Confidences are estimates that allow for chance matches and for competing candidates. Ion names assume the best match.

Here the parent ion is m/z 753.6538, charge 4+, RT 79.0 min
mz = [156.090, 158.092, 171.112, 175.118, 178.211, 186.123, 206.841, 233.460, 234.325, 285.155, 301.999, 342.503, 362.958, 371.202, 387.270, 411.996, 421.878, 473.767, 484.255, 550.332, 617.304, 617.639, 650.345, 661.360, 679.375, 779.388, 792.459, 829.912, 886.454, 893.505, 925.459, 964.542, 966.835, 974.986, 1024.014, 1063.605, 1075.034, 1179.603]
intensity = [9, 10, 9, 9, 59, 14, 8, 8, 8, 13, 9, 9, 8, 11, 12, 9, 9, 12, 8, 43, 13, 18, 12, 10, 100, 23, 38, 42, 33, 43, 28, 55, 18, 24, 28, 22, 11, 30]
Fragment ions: 175.118: y(1), 387.270: y(3), 550.332: y(4), 679.375: y(5), 792.459: y(6), 893.505: y(7), 964.542: y(8), 1063.605: y(9), 650.345: y(11)++, 779.388: y(13)++, 829.912: y(14)++, 886.454: y(15)++, 1024.014: y(18)++, 1179.603: y(21)++, 966.835: y(27)+++, 171.112: b(2), 925.459: b(18)++, 974.986: b(19)++, 158.092: y(1)-NH3, 661.360: y(5)-H2O, 473.767: y(8)-H2O++, 186.123: internal GK, 285.155: internal GLN, 371.202: internal NAGK
Assignment: LGLNAGKPITSSTLTEEDVVATIEYLVR and a sodium ion in place of a proton (+21.982 Da), position not fixed by the fragments
Chance of being right: 0.90
Species: Mycolicibacterium smegmatis

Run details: Source species: Mycolicibacterium smegmatis. Proteins were cut into peptides with trypsin. The spectra come from Orbitrap Fusion Lumos, and fragmentation was by HCD.